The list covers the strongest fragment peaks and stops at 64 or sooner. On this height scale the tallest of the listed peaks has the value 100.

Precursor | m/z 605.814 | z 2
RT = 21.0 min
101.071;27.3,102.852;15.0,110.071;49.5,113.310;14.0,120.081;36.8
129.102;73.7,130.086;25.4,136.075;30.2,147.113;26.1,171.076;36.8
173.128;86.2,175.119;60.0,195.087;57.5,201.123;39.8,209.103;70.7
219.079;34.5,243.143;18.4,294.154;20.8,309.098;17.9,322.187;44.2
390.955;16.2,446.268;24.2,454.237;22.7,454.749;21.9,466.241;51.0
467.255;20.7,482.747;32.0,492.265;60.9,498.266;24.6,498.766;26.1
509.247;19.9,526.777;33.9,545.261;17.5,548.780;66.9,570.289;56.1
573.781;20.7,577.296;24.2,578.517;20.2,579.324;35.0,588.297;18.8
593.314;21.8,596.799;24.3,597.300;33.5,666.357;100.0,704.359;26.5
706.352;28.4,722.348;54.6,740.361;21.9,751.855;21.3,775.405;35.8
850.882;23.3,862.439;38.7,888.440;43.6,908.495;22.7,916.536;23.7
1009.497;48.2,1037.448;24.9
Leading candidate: ASGSK[GG]SLGSFR
Chance of being right: 0.99
Modified residues: a diglycine remnant of ubiquitin on K5
Molecular formula: C50H83N17O18
Bonds covered: 9 of 10
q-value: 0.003
Measured neutral mass: 1209.613 Da
Peaks accounted for: y1 175.119, y2 322.187, y4 466.241, y5 579.324, y6 666.357, y7 908.495, y7^2 454.749, y8^2 498.266, y9^2 526.777, y10^2 570.289, b5 545.261, precursor-H2O^2 596.799, precursor-NH3^2 597.300, imm. F 120.081, y8^2 M+1 498.766

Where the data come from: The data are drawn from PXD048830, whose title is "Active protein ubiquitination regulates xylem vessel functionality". Biological source: Arabidopsis thaliana. The proteins were cleaved with trypsin. The peptide ions were fragmented by HCD; the mass spectrometer was Q Exactive Plus.